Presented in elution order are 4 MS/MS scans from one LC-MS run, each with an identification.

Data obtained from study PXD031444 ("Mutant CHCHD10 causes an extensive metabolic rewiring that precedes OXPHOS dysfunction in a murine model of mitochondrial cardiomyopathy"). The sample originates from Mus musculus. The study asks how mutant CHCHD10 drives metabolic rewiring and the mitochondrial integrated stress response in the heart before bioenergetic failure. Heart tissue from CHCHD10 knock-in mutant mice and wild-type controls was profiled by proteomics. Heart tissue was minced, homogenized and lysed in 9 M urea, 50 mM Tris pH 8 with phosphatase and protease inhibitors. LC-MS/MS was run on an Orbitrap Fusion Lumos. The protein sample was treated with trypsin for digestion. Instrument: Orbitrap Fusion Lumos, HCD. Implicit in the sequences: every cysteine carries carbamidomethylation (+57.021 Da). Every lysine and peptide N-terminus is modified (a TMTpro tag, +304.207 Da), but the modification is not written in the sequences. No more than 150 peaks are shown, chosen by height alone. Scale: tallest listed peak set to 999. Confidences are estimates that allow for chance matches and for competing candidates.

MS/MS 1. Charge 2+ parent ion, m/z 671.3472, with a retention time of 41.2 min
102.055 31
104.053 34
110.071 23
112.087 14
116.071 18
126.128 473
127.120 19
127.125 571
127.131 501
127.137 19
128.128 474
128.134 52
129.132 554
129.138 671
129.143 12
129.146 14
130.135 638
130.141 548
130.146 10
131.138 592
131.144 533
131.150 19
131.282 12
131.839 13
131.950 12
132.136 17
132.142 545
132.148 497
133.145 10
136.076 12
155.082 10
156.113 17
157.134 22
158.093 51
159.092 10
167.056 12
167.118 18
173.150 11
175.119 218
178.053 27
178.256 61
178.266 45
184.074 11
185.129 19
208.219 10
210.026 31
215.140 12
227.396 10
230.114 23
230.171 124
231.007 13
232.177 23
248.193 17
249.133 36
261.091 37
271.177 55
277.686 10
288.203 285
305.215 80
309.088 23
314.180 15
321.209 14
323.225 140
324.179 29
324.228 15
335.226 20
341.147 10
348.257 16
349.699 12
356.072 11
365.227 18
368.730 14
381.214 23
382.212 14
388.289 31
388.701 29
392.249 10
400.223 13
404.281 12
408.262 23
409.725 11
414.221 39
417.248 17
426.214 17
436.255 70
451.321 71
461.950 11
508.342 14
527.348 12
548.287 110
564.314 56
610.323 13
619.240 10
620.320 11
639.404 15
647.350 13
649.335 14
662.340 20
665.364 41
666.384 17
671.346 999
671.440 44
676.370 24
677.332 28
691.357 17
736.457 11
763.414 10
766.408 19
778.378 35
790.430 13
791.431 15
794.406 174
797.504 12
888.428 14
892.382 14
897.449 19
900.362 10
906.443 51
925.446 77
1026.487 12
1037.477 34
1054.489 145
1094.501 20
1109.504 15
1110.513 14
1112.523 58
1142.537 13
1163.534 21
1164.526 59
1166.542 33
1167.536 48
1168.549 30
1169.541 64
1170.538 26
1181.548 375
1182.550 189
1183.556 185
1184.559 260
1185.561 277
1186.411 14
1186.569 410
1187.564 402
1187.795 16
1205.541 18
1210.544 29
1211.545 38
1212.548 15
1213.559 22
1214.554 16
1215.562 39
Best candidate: MQTEMELR
Confidence: confident, 99%
Next best: n/a
Marked peaks: 671.346 [precursor++] | 129.138 [reporter ion] | 130.135 [reporter ion] | 131.138 [reporter ion] | 127.125 [reporter ion] | 129.132 [reporter ion] | 130.141 [reporter ion] | 132.142 [reporter ion] | 131.144 [reporter ion] | 127.131 [reporter ion] | 132.148 [reporter ion] | 128.128 [reporter ion] | 126.128 [reporter ion] | 288.203 [y2] | 175.119 [y1] | 794.406 [b4] | 1054.489 [b6] | 548.287 [y4] | 305.215 [whole tag] | 925.446 [b5] | 436.255 [b1] | 564.314 [b2] | 271.177 [y2-NH3] | 128.134 [reporter ion] | 906.443 [y7] | 158.093 [y1-NH3] | 665.364 [b3] | 778.378 [y6] | 104.053 [imm M] | 102.055 [imm E] | 677.332 [y5] | 408.262 [a1] | 662.340 [precursor-H2O++] | 127.137 [reporter ion] | 127.120 [reporter ion] | 131.150 [reporter ion] | 766.408 [a4] | 897.449 [a5] | 132.136 [reporter ion] | 417.248 [y3] | 888.428 [y7-H2O] | 112.087 [imm R-NH3] | 129.146 [reporter ion] | 400.223 [y3-NH3] | 647.350 [b3-H2O] | 1026.487 [a6] | 129.143 [reporter ion] | 130.146 [reporter ion] | 133.145 [reporter ion]

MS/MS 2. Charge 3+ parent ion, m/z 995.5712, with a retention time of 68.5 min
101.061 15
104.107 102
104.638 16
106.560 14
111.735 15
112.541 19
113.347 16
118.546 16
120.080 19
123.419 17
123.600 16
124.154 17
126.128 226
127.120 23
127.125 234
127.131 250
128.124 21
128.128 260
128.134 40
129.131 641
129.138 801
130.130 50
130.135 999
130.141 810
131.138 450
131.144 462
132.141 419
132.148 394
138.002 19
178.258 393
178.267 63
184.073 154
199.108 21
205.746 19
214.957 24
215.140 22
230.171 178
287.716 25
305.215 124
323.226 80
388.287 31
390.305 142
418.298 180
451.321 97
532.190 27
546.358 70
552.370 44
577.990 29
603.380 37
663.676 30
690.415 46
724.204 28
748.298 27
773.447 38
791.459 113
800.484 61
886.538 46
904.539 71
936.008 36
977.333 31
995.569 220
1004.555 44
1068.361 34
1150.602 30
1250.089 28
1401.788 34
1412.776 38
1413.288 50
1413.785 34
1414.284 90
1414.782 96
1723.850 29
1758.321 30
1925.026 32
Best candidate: IQGSTIPINQARPNYNLTFTK
Confidence: confident, 99%
Next best: n/a
Marked peaks: 130.135 [reporter ion] | 130.141 [reporter ion] | 129.138 [reporter ion] | 129.131 [reporter ion] | 131.144 [reporter ion] | 131.138 [reporter ion] | 132.141 [reporter ion] | 132.148 [reporter ion] | 128.128 [reporter ion] | 127.131 [reporter ion] | 127.125 [reporter ion] | 126.128 [reporter ion] | 995.569 [precursor+++] | 418.298 [b1] | 390.305 [a1] | 305.215 [whole tag] | 791.459 [b5] | 451.321 [y1] | 904.539 [b6] | 546.358 [b2] | 800.484 [y4] | 130.130 [reporter ion] | 690.415 [b4] | 886.538 [b6-H2O] | 552.370 [y2] | 128.134 [reporter ion] | 773.447 [b5-H2O] | 603.380 [b3] | 936.008 [y13++] | 1401.788 [y9] | 127.120 [reporter ion] | 128.124 [reporter ion] | 120.080 [imm F]

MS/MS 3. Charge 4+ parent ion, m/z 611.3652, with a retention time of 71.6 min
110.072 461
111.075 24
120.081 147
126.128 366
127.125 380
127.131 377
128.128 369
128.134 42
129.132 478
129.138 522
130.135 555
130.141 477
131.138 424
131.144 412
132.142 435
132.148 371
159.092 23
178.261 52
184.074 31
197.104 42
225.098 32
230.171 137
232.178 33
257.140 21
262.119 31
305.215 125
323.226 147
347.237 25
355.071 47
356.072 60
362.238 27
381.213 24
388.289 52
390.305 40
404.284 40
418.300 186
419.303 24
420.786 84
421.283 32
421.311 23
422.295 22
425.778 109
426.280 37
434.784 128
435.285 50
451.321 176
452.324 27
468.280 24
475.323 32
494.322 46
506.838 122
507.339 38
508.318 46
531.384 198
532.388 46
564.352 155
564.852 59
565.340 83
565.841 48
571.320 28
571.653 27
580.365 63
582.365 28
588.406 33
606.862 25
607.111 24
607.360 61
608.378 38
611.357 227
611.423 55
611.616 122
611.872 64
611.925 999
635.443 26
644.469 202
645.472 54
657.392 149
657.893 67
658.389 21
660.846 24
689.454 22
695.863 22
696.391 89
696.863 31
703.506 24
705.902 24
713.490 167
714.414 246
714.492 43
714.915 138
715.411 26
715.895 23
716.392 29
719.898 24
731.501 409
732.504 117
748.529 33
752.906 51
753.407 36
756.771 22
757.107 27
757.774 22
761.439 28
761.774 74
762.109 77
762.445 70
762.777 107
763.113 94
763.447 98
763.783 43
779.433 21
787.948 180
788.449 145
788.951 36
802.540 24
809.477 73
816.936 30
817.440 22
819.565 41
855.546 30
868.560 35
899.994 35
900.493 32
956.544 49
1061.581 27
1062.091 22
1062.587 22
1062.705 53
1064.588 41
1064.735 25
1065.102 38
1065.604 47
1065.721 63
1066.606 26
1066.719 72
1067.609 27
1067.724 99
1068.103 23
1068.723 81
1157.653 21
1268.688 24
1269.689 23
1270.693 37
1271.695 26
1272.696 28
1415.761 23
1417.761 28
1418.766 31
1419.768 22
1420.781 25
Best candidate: ILLSHFNWDKEK
Confidence: confident, 99%
Next best: n/a
Marked peaks: 130.135 [reporter ion] | 129.138 [reporter ion] | 129.132 [reporter ion] | 130.141 [reporter ion] | 110.072 [imm H] | 132.142 [reporter ion] | 131.138 [reporter ion] | 131.144 [reporter ion] | 731.501 [b4] | 127.125 [reporter ion] | 127.131 [reporter ion] | 132.148 [reporter ion] | 128.128 [reporter ion] | 126.128 [reporter ion] | 714.414 [y6++] | 644.469 [b3] | 531.384 [b2] | 418.300 [b1] | 787.948 [y7++] | 451.321 [y1] | 713.490 [b4-H2O] | 564.352 [y4++] | 657.392 [y5++] | 120.081 [imm F] | 788.449 [y7++ M+1] | 714.915 [y6++ M+1] | 434.784 [b5++] | 305.215 [whole tag] | 506.838 [y3++] | 732.504 [b4 M+1] | 425.778 [b5-H2O++] | 565.340 [b7++] | 657.893 [y5++ M+1] | 580.365 [y2] | 607.360 [precursor-NH3++++ M+1] | 564.852 [y4++ M+1] | 645.472 [b3 M+1] | 435.285 [b5++ M+1] | 956.544 [y10++] | 565.841 [b7++ M+1] | 532.388 [b2 M+1] | 508.318 [b6++] | 714.492 [b4-H2O M+1] | 128.134 [reporter ion] | 197.104 [int SH-CO] | 390.305 [a1] | 507.339 [y3++ M+1] | 426.280 [b5-H2O++ M+1] | 788.951 [y7++ M+2] | 899.994 [y9++] | 868.560 [b5] | 225.098 [int SH] | 900.493 [y9++ M+1] | 262.119 [int FN] | 716.392 [b9++ M+1] | 571.320 [y8+++] | 452.324 [y1 M+1] | 571.653 [y8+++ M+1] | 715.411 [y6++ M+2] | 606.862 [precursor-H2O++++] | 705.902 [y6-NH3++] | 111.075 [imm H M+1] | 419.303 [b1 M+1] | 607.111 [precursor-NH3++++] | 703.506 [a4] | 159.092 [imm W] | 715.895 [b9++] | 658.389 [y5++ M+2] | 779.433 [y7-NH3++]

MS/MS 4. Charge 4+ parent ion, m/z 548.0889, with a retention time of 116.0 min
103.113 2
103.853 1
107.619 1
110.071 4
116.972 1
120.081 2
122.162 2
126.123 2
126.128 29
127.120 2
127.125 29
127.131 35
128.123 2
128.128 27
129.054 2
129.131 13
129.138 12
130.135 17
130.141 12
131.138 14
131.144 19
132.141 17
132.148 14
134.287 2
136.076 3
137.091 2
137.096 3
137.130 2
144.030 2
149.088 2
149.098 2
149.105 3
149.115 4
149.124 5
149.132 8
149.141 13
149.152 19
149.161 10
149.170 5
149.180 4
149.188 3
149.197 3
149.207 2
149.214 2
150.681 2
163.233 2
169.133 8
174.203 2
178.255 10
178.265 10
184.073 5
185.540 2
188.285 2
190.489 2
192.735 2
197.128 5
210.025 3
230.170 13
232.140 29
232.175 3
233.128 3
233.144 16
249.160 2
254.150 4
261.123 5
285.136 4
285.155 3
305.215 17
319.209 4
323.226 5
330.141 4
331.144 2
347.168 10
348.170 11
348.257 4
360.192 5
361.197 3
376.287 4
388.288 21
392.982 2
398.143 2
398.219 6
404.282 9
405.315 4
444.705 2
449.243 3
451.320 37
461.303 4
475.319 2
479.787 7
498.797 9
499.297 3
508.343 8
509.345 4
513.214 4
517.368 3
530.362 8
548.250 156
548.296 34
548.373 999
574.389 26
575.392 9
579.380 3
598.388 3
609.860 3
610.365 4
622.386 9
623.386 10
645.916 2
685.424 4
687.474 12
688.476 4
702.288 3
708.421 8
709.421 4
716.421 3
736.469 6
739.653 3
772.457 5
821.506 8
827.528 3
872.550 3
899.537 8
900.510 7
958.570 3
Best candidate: VLGIANVLFHLEQK
Confidence: confident, 99%
Next best: n/a
Marked peaks: 451.320 [y1] | 127.131 [reporter ion] | 127.125 [reporter ion] | 126.128 [reporter ion] | 128.128 [reporter ion] | 574.389 [b3] | 131.144 [reporter ion] | 132.141 [reporter ion] | 130.135 [reporter ion] | 305.215 [whole tag] | 132.148 [reporter ion] | 131.138 [reporter ion] | 129.131 [reporter ion] | 129.138 [reporter ion] | 687.474 [b4] | 130.141 [reporter ion] | 575.392 [b3 M+1] | 404.282 [b1] | 821.506 [y4] | 708.421 [y3] | 479.787 [y5++] | 398.219 [int LFH] | 610.365 [y7++ M+1] | 110.071 [imm H] | 709.421 [y3 M+1] | 376.287 [a1] | 688.476 [b4 M+1] | 872.550 [b6] | 609.860 [y7++] | 958.570 [y5] | 579.380 [y2] | 716.421 [y9++] | 285.155 [int ANV] | 517.368 [b2] | 127.120 [reporter ion] | 126.123 [reporter ion] | 120.081 [imm F] | 128.123 [reporter ion]